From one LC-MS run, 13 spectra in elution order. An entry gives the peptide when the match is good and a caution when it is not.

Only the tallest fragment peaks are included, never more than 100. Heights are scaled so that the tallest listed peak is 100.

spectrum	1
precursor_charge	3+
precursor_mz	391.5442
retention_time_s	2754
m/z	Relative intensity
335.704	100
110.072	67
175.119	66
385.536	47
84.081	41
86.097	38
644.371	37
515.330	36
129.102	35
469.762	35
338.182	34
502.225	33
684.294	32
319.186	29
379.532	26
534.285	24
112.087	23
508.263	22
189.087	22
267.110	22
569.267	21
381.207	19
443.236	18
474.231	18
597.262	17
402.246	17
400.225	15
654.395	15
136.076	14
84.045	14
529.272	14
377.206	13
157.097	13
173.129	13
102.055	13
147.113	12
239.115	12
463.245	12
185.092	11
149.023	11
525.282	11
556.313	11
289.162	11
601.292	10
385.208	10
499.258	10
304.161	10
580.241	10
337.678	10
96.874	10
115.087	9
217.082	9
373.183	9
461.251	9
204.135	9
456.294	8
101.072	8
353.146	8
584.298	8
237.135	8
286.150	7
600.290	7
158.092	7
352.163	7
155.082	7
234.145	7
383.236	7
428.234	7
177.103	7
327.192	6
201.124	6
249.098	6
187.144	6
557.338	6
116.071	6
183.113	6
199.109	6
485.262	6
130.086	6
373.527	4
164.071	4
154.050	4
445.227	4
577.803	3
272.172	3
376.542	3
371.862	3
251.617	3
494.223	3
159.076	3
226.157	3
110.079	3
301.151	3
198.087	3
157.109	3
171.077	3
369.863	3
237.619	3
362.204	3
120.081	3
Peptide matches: {"SEREPLRER selected as M+1": "highly likely, 95%"}
Mods: none; Intensity explained: 40%; Precursor neutral mass: 1171.611 Da (M+1 peak)
Explained peaks: 175.119 (y(1)); 304.161 (y(2)); 335.704 (y(5)^2); 400.225 (y(6)^2); 319.186 (y(7)^3); 362.204 (y(8)^3); 217.082 (b(2)); 373.183 (b(3)); 502.225 (b(4)); 251.617 (b(4)^2); 499.258 (b(8)^2); 157.109 (y(1)-H2O); 158.092 (y(1)-NH3); 286.150 (y(2)-H2O); 443.236 (y(3)-NH3); 327.192 (y(5)-NH3^2); 469.762 (y(7)-NH3^2); 534.285 (y(8)-NH3^2); 189.087 (a(2)); 474.231 (a(4)); 385.208 (prec-H2O^3); 385.536 (prec-NH3^3); 84.045 (imm E-H2O); 86.097 (imm L/I); 102.055 (imm E); 112.087 (imm R-NH3)

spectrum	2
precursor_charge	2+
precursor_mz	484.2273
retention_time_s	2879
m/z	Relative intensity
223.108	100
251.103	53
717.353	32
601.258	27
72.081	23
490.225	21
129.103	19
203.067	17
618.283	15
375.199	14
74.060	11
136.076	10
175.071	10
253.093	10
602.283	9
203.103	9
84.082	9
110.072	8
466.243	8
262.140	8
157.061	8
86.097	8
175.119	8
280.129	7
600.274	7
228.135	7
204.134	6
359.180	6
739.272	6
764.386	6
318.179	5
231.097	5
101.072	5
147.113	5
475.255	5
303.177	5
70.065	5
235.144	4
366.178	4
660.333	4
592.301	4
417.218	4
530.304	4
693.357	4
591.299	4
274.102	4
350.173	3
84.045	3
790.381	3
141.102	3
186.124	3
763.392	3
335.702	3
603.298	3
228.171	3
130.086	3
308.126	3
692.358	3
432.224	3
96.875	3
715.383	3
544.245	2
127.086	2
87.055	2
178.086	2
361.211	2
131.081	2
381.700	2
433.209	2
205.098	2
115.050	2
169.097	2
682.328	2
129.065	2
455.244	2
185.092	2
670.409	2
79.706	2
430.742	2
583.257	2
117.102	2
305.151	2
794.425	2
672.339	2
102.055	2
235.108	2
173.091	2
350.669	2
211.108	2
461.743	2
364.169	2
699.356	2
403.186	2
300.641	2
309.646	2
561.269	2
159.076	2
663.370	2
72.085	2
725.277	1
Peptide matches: {"SYVQD[Carbamidomethyl]GNK": "less likely, 30%", "SYVQDGNK[Carbamidomethyl]": "less likely, 15%"}
The site of the modification is ambiguous.
Precursor neutral mass: 966.440 Da
Explained peaks under the best match: 147.113 (y(1)); 318.179 (y(3)); 490.225 (y(4)); 618.283 (y(5)); 309.646 (y(5)^2); 717.353 (y(6)); 359.180 (y(6)^2); 251.103 (b(2)); 350.173 (b(3)); 129.103 (y(1)-H2O); 130.086 (y(1)-NH3); 600.274 (y(5)-H2O); 601.258 (y(5)-NH3); 300.641 (y(5)-H2O^2); 350.669 (y(6)-NH3^2); 223.108 (a(2)); 228.135 (int VQ); 72.081 (imm V); 84.045 (imm Q-NH3); 84.082 (imm K-NH3); 87.055 (imm N); 101.072 (imm Q); 136.076 (imm Y)

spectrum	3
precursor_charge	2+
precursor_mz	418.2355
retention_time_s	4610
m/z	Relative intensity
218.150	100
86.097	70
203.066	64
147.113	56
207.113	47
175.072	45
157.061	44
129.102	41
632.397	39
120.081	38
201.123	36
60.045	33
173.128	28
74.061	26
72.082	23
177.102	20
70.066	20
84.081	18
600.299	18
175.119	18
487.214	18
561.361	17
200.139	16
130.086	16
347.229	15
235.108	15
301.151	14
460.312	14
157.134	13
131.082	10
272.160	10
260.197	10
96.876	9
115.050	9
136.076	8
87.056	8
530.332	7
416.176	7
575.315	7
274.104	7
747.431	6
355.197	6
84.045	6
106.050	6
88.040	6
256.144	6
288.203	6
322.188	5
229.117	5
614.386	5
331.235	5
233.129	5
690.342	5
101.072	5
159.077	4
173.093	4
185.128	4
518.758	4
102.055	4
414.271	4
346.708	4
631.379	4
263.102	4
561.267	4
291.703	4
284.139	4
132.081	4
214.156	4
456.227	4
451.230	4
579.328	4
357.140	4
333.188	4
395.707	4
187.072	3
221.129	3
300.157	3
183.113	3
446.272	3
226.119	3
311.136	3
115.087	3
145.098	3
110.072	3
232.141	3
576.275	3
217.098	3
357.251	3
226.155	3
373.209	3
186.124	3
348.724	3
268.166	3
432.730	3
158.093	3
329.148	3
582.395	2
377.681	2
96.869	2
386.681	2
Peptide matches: {"SDATLSLK selected as M+1": "almost certain, 99%"}
Mods: none; Intensity explained: 40%; Precursor neutral mass: 834.456 Da (M+1 peak)
Explained peaks: 147.113 (y(1)); 260.197 (y(2)); 347.229 (y(3)); 460.312 (y(4)); 561.361 (y(5)); 632.397 (y(6)); 747.431 (y(7)); 203.066 (b(2)); 274.104 (b(3)); 129.102 (y(1)-H2O); 130.086 (y(1)-NH3); 614.386 (y(6)-H2O); 357.140 (b(4)-H2O); 60.045 (a(1)); 175.072 (a(2)); 373.209 (int ATLS); 74.061 (imm T); 84.081 (imm K-NH3); 86.097 (imm L/I); 88.040 (imm D)

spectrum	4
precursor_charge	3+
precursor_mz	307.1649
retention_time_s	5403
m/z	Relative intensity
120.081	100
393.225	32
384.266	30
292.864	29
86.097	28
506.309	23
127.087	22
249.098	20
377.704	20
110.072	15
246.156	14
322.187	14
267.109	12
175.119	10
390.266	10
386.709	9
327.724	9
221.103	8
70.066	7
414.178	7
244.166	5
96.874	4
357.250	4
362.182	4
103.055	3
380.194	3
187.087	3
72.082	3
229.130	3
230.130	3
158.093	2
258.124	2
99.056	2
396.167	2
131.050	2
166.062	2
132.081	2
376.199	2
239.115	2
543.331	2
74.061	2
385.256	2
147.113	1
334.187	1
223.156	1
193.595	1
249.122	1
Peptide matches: {"FEHIFAR": "almost certain, 99%"}
Mods: none; Intensity explained: 67%; Precursor neutral mass: 918.473 Da
Explained peaks: 175.119 (y(1)); 246.156 (y(2)); 393.225 (y(3)); 506.309 (y(4)); 322.187 (y(5)^2); 386.709 (y(6)^2); 414.178 (b(3)); 158.093 (y(1)-NH3); 229.130 (y(2)-NH3); 376.199 (y(3)-NH3); 377.704 (y(6)-H2O^2); 396.167 (b(3)-H2O); 249.122 (a(2)); 239.115 (int EH-CO); 249.098 (int EH-H2O); 267.109 (int EH); 362.182 (int EHI-H2O); 380.194 (int EHI); 86.097 (imm L/I); 110.072 (imm H); 120.081 (imm F)

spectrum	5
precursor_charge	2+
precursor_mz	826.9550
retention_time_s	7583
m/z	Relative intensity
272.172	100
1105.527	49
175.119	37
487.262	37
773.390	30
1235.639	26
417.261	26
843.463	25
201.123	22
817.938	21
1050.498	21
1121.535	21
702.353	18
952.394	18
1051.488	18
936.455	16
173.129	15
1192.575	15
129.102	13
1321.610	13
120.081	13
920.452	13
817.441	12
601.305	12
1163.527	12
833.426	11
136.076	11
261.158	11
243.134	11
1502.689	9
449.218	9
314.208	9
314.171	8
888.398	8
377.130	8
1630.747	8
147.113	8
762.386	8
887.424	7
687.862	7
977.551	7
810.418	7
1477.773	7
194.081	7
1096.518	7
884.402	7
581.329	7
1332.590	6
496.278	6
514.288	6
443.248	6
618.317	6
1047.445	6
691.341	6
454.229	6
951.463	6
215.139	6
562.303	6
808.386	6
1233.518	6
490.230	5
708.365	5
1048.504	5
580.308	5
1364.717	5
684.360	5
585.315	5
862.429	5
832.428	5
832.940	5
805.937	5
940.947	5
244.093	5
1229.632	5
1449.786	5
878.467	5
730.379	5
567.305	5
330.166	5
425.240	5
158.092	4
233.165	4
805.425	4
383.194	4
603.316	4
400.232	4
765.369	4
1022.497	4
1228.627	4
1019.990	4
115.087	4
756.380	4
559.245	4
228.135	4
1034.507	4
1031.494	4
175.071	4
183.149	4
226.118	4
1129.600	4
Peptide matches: {"IFRPSQIYSGSQLR selected as M+1": "less likely, 35%"}
Precursor neutral mass: 1651.895 Da (M+1 peak)
Explained peaks: 175.119 (y(1)); 810.418 (y(7)); 1235.639 (y(11)); 618.317 (y(11)^2); 261.158 (b(2)); 417.261 (b(3)); 1364.717 (b(12)); 1477.773 (b(13)); 158.092 (y(1)-NH3); 1034.507 (y(9)-NH3); 687.862 (y(12)-NH3^2); 400.232 (b(3)-NH3); 730.379 (b(13)-H2O^2); 233.165 (a(2)); 1449.786 (a(13)); 817.441 (prec-H2O^2); 817.938 (prec-NH3^2); 120.081 (imm F); 136.076 (imm Y)

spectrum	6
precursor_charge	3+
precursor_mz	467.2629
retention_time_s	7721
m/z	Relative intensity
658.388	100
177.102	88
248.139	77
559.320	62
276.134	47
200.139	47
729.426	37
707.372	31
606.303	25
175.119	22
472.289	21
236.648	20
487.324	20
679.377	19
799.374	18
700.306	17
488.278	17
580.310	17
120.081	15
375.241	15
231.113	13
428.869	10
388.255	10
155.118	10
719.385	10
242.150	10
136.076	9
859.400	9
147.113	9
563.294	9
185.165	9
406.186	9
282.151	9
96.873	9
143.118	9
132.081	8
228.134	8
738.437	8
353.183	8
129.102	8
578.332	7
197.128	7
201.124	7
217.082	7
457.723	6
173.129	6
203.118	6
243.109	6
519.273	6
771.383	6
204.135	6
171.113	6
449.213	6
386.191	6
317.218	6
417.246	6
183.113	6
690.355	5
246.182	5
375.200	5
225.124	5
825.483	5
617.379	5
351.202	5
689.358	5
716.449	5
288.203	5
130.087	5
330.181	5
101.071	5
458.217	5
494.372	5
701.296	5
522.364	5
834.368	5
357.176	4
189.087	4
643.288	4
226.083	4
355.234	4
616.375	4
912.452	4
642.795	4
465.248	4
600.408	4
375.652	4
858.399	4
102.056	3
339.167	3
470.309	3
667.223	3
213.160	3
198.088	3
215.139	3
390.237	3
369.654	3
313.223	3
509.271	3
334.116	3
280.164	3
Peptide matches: {"KPDPAAVLSLC[Carbamidomethyl]AR selected as M+2": "more likely than not, 80%"}
Precursor neutral mass: 1398.767 Da (M+2 peak)
Explained peaks: 175.119 (y(1)); 406.186 (y(3)); 519.273 (y(4)); 606.303 (y(5)); 719.385 (y(6)); 509.271 (b(5)); 580.310 (b(6)); 679.377 (b(7)); 488.278 (b(10)-NH3^2)

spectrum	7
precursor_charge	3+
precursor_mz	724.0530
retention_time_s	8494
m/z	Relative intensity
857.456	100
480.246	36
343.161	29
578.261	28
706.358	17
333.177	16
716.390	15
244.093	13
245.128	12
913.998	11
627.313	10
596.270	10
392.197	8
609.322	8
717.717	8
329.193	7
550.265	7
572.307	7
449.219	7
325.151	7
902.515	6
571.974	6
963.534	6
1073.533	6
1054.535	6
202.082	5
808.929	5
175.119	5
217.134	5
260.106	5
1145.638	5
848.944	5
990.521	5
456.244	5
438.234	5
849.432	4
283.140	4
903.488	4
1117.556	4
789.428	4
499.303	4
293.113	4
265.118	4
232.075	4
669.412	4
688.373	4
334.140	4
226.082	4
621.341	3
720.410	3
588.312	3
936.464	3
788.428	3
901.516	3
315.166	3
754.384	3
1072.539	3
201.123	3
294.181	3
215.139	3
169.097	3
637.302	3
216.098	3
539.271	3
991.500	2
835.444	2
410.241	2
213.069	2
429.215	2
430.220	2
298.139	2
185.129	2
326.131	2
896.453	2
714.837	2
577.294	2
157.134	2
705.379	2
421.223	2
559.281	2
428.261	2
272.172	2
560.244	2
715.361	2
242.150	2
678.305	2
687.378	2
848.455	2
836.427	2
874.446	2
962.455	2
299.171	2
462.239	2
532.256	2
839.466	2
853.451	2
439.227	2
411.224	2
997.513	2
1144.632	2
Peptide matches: {"QDVIPGQPTQLSFTATRPGR selected as M+1": "highly likely, 90%"}
Mods: none; Intensity explained: 39%; Precursor neutral mass: 2169.137 Da (M+1 peak)
Explained peaks: 175.119 (y(1)); 329.193 (y(3)); 716.390 (y(13)^2); 808.929 (y(15)^2); 857.456 (y(16)^2); 913.998 (y(17)^2); 963.534 (y(18)^2); 244.093 (b(2)); 343.161 (b(3)); 456.244 (b(4)); 848.455 (y(16)-H2O^2); 848.944 (y(16)-NH3^2); 226.082 (b(2)-H2O); 325.151 (b(3)-H2O); 326.131 (b(3)-NH3); 438.234 (b(4)-H2O); 216.098 (a(2)); 315.166 (a(3)); 717.717 (prec-H2O^3); 283.140 (int PGQ)

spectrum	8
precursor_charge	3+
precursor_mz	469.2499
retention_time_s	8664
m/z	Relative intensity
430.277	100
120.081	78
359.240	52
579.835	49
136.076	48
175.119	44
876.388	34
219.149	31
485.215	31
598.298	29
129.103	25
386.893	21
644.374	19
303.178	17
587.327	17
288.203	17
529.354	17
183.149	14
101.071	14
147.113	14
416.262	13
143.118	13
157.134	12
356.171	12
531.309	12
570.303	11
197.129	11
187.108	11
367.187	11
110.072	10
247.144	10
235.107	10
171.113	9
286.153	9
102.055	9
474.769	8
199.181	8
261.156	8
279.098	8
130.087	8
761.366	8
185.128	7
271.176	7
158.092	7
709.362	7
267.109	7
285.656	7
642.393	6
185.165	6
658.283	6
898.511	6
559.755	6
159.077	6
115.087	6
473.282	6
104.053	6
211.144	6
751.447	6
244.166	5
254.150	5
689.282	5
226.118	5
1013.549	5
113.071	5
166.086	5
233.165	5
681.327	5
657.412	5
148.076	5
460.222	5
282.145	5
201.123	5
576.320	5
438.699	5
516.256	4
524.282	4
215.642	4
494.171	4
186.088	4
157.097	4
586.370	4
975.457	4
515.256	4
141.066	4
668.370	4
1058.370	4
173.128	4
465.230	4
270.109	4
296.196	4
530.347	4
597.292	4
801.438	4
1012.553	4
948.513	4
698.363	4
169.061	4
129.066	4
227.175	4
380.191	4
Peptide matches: {"AFHEIYDVAALR selected as M+1": "almost certain, 99%"}
Mods: none; Intensity explained: 50%; Precursor neutral mass: 1404.728 Da (M+1 peak)
Explained peaks: 175.119 (y(1)); 288.203 (y(2)); 359.240 (y(3)); 430.277 (y(4)); 215.642 (y(4)^2); 644.374 (y(6)); 356.171 (b(3)); 485.215 (b(4)); 598.298 (b(5)); 761.366 (b(6)); 876.388 (b(7)); 438.699 (b(7)^2); 975.457 (b(8)); 158.092 (y(1)-NH3); 271.176 (y(2)-NH3); 570.303 (a(5)); 143.118 (int VA-CO); 157.134 (int AL-CO); 171.113 (int VA); 185.128 (int AL); 267.109 (int HE); 279.098 (int YD); 380.191 (int HEI); 102.055 (imm E); 110.072 (imm H); 120.081 (imm F); 136.076 (imm Y)

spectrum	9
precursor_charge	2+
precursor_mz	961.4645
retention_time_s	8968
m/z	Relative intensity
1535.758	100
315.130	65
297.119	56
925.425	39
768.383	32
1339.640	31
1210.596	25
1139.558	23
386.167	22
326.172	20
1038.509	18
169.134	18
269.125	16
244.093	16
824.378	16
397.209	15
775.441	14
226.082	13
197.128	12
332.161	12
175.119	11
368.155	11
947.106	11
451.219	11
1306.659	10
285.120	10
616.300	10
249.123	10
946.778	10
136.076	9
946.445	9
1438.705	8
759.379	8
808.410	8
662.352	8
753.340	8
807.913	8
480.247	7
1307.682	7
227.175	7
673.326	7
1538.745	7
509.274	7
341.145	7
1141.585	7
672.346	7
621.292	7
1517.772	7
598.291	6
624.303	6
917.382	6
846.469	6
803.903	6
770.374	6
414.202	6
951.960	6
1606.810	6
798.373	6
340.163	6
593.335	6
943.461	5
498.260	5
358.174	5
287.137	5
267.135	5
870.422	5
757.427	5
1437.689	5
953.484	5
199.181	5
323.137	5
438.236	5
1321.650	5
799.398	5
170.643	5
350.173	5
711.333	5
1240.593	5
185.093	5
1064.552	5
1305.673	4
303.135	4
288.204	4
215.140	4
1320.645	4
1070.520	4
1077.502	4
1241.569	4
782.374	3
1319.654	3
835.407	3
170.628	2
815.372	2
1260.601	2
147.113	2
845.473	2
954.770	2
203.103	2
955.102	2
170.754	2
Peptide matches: {"ENAAPVEATITAEDASGFK selected as M+1": "almost certain, 99%"}
Mods: none; Intensity explained: 60%; Precursor neutral mass: 1920.914 Da (M+1 peak)
Explained peaks: 147.113 (y(1)); 438.236 (y(4)); 509.274 (y(5)); 624.303 (y(6)); 753.340 (y(7)); 824.378 (y(8)); 925.425 (y(9)); 1038.509 (y(10)); 1139.558 (y(11)); 1210.596 (y(12)); 1339.640 (y(13)); 1438.705 (y(14)); 1535.758 (y(15)); 768.383 (y(15)^2); 1606.810 (y(16)); 803.903 (y(16)^2); 244.093 (b(2)); 315.130 (b(3)); 386.167 (b(4)); 711.333 (b(7)); 782.374 (b(8)); 759.379 (y(15)-H2O^2); 226.082 (b(2)-H2O); 297.119 (b(3)-H2O); 368.155 (b(4)-H2O); 287.137 (a(3)); 358.174 (a(4)); 951.960 (prec-H2O^2); 169.134 (int PV-CO); 197.128 (int PV); 215.140 (int TI); 326.172 (int PVE); 397.209 (int APVE); 498.260 (int PVEAT)

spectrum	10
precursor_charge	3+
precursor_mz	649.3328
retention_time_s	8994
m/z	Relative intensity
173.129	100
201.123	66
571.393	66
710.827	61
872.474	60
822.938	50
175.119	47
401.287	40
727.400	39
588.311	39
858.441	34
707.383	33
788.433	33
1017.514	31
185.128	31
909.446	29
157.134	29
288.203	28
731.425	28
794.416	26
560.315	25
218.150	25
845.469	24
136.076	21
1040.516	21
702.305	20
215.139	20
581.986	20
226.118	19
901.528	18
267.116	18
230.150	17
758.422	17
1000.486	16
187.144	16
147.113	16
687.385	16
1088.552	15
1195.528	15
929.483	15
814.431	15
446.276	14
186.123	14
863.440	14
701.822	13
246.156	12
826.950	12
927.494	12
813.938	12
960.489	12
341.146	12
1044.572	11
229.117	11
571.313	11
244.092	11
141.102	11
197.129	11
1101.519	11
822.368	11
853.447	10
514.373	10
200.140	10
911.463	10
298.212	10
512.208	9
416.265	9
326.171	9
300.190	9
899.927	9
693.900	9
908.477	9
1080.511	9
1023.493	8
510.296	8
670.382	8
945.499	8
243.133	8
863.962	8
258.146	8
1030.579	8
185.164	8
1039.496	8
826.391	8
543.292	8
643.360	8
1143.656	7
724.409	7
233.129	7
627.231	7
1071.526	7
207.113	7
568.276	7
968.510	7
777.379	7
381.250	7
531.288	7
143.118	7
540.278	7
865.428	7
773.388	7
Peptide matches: {"K[Carbamidomethyl]LLEEGMAGDNC[Carbamidomethyl]GLLLR": "about even, 45%", "[Carbamidomethyl]-KLLEEGMAGDNC[Carbamidomethyl]GLLLR": "less likely, 25%"}
The site of the modification is ambiguous.
Precursor neutral mass: 1944.977 Da
Explained peaks under the best match: 175.119 (y(1)); 288.203 (y(2)); 401.287 (y(3)); 514.373 (y(4)); 571.393 (y(5)); 731.425 (y(6)); 845.469 (y(7)); 960.489 (y(8)); 1017.514 (y(9)); 1088.552 (y(10)); 670.382 (b(5)); 727.400 (b(6)); 858.441 (b(7)); 929.483 (b(8)); 1101.519 (b(10)); 1000.486 (y(9)-NH3); 1071.526 (y(10)-NH3); 141.102 (b(2)-H2O^2); 911.463 (b(8)-H2O); 244.092 (int AGD)

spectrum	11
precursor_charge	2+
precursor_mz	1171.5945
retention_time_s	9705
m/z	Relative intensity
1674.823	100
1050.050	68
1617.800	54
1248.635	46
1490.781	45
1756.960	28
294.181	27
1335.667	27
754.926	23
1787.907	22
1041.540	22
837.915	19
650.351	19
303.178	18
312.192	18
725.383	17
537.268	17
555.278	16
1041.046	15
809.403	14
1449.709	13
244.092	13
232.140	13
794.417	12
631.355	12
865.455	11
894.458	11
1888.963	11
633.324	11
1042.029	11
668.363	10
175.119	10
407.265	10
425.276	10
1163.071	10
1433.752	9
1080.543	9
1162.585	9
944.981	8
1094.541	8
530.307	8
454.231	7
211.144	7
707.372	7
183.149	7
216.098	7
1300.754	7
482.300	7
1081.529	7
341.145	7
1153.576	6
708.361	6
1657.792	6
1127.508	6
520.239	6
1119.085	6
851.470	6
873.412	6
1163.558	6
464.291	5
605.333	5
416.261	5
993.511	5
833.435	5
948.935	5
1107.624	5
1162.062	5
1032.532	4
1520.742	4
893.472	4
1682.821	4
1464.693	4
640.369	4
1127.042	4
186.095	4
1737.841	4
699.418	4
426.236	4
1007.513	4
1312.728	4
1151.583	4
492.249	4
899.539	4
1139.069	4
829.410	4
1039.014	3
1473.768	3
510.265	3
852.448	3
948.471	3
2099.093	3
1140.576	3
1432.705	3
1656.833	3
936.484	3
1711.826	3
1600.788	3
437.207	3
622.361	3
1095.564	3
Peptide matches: {"GE[Carbamidomethyl]PLTLGPANSPASQAYTNIAGR": "less likely, 35%", "[Carbamidomethyl]-GEPLTLGPANSPASQAYTNIAGR": "less likely, 30%"}
The site of the modification is ambiguous.
Precursor neutral mass: 2341.174 Da
Explained peaks under the best match: 175.119 (y(1)); 232.140 (y(2)); 303.178 (y(3)); 416.261 (y(4)); 530.307 (y(5)); 631.355 (y(6)); 794.417 (y(7)); 865.455 (y(8)); 993.511 (y(9)); 1080.543 (y(10)); 1151.583 (y(11)); 1248.635 (y(12)); 1335.667 (y(13)); 1449.709 (y(14)); 1520.742 (y(15)); 1617.800 (y(16)); 809.403 (y(16)^2); 1674.823 (y(17)); 837.915 (y(17)^2); 1787.907 (y(18)); 894.458 (y(18)^2); 1888.963 (y(19)); 944.981 (y(19)^2); 2099.093 (y(21)); 1050.050 (y(21)^2); 244.092 (b(2)); 341.145 (b(3)); 454.231 (b(4)); 555.278 (b(5)); 668.363 (b(6)); 725.383 (b(7)); 893.472 (b(9)); 1007.513 (b(10)); 1094.541 (b(11)); 1711.826 (b(17)); 1657.792 (y(17)-NH3); 1041.046 (y(21)-H2O^2); 1041.540 (y(21)-NH3^2); 537.268 (b(5)-H2O); 650.351 (b(6)-H2O); 707.372 (b(7)-H2O); 216.098 (a(2)); 426.236 (a(4)); 640.369 (a(6)); 1162.585 (prec-H2O^2); 1163.071 (prec-NH3^2); 183.149 (int PL-CO); 211.144 (int PL); 294.181 (int PLT-H2O); 312.192 (int PLT); 425.276 (int PLTL); 482.300 (int PLTLG); 492.249 (int YTNI)

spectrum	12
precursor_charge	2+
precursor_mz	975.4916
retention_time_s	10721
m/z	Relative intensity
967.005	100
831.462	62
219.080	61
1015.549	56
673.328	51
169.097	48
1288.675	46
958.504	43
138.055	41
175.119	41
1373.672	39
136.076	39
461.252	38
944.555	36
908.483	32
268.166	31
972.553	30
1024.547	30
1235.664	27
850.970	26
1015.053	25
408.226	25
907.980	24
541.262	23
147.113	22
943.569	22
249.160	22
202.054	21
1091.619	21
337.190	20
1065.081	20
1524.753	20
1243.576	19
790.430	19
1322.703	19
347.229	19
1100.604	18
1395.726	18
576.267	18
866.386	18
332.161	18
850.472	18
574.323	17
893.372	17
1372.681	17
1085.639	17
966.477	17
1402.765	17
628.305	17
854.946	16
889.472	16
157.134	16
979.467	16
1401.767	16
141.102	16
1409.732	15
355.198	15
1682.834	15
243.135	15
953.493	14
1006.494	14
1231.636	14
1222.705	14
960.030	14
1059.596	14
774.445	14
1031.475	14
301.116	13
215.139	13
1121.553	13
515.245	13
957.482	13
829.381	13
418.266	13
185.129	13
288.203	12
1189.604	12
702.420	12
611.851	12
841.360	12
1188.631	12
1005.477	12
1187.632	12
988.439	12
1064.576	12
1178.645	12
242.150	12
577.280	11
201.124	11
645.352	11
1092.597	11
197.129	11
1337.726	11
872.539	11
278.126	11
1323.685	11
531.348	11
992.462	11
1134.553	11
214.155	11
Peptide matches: {"[Delta:H(2)C(2)]-AAVSADSSGSFIGGGELASLK": "more likely than not, 80%"}
Precursor neutral mass: 1948.969 Da
Explained peaks: 147.113 (y(1)); 347.229 (y(3)); 418.266 (y(4)); 531.348 (y(5)); 774.445 (y(8)); 831.462 (y(9)); 944.555 (y(10)); 1091.619 (y(11)); 1178.645 (y(12)); 1235.664 (y(13)); 1322.703 (y(14)); 1409.732 (y(15)); 1524.753 (y(16)); 1682.834 (y(18)); 169.097 (b(2)); 268.166 (b(3)); 355.198 (b(4)); 541.262 (b(6)); 628.305 (b(7)); 337.190 (b(4)-H2O); 408.226 (b(5)-H2O); 841.360 (b(10)-H2O); 988.439 (b(11)-H2O); 141.102 (a(2)); 966.477 (prec-H2O^2); 301.116 (int GGGE)

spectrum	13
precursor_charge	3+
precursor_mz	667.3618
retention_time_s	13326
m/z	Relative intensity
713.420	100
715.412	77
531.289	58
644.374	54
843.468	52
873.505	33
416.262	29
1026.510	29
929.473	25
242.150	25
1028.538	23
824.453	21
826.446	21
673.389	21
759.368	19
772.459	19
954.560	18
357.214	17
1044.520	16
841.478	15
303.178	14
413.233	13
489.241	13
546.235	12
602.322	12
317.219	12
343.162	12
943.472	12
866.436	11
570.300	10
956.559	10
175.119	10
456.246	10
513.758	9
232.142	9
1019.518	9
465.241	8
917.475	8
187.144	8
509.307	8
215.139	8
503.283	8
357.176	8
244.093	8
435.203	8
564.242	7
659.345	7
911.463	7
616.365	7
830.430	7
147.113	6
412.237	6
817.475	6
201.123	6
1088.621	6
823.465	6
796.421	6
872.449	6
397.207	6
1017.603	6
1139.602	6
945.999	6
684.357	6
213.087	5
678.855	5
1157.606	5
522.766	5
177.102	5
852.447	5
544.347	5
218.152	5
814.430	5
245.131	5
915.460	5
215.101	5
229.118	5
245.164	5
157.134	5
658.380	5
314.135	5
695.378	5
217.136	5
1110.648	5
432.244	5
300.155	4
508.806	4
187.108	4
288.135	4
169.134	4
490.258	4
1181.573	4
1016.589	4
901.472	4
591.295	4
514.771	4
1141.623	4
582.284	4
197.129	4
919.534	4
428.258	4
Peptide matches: {"VN[Deamidated]QIGSLTETLQAIDLAGR": "highly likely, 95%"}
Mods: deamidation on N2; Intensity explained: 42%; Precursor neutral mass: 1999.064 Da
Explained peaks: 175.119 (y(1)); 232.142 (y(2)); 303.178 (y(3)); 416.262 (y(4)); 531.289 (y(5)); 644.374 (y(6)); 715.412 (y(7)); 843.468 (y(8)); 956.559 (y(9)); 215.101 (b(2)); 343.162 (b(3)); 456.246 (b(4)); 814.430 (b(8)); 943.472 (b(9)); 1044.520 (b(10)); 1157.606 (b(11)); 826.446 (y(8)-NH3); 413.233 (y(8)-H2O^2); 582.284 (b(6)-H2O); 695.378 (b(7)-H2O); 796.421 (b(8)-H2O); 1026.510 (b(10)-H2O); 1139.602 (b(11)-H2O); 187.108 (a(2)); 242.150 (int LAG); 300.155 (int AID); 357.176 (int N[Deamidated]QI)

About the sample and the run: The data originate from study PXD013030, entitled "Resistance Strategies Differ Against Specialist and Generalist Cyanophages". Sample conditions: organism: Synechococcus; treatment: cyanophage infection. The enzyme used for digestion was trypsin. Instrument: Q Exactive, HCD.